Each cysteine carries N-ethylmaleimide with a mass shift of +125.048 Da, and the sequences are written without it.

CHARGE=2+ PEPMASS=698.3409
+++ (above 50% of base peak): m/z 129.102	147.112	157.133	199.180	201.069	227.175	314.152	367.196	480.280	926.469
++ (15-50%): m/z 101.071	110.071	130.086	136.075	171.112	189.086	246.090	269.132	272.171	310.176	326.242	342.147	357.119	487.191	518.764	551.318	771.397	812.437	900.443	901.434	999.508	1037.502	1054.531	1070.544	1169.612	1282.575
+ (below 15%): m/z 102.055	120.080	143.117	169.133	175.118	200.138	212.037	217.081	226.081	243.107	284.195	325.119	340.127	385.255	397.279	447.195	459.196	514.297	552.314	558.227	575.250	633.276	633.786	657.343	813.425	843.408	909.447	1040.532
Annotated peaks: y1 (147.112); y2 (310.176); y3 (367.196); y4 (480.280); y5 (551.318); y7 (812.437); y8 (926.469); y9 (1054.531); y10 (1282.575); b2 (342.147); y1-H2O (129.102); y1-NH3 (130.086); y8-NH3 (909.447); y9-NH3 (1037.502); y10-NH3^2+ (633.276); a2 (314.152); int LG-CO (143.117); int LG (171.112); int QN (243.107); int CQ (357.119); int NNFA (447.195); imm(Q) (101.071); imm(F) (120.080); imm(Y) (136.075)
Suggested sequence: LCQNNFALGYK [very strong, 99%]
Chemical formula: C63H94N16O18S; Mass error: +1.4 ppm; Explained intensity: 52%; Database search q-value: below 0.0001; Protein match: Non-selective voltage-gated ion channel VDAC3 (Vdac3, Q9R1Z0); Protein's organism: Rattus norvegicus; Measured neutral mass: 1394.667 Da; Stretches of unproven order: N5-F6
Probably co-isolated: LIVAVEQEEIPR, 2+, precursor 698.40. Ions: y1 (175.118); b2 (227.175); y2 (272.171); b3 (326.242); y3 (385.255); b4 (397.279); y4 (514.297); y6 (771.397); y7 (900.443); y8 (999.508); y9 (1070.544); y10 (1169.612)

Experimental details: Organism(s): Rattus norvegicus. Experimental condition: material: cardiac mitochondria; treatment: ex vivo ischemia-reperfusion; medium: hyperglycemic Krebs-Henseleit buffer. The proteins were cleaved with trypsin. Run on Q Exactive HF.